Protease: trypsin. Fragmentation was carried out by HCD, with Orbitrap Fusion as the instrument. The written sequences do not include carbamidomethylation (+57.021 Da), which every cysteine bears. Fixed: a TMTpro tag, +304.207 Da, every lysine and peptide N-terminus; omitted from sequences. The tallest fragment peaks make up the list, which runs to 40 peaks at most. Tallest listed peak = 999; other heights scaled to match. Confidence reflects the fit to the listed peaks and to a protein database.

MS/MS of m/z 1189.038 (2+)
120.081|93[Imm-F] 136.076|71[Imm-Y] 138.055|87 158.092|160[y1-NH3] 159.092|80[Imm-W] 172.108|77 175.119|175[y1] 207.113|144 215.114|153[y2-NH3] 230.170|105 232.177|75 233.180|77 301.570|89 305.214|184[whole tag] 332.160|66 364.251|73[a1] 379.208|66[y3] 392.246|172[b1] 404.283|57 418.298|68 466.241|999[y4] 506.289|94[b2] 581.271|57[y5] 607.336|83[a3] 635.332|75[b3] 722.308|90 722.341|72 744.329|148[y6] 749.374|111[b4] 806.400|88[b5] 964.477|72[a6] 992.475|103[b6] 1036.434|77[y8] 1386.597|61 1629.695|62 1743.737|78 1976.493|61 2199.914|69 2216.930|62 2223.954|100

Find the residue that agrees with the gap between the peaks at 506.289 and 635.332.
The spacing of 129.043 matches glutamate (E), whose residue mass is 129.043.

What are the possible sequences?
#1 SNENGWTTFYEYDSFGR, 99%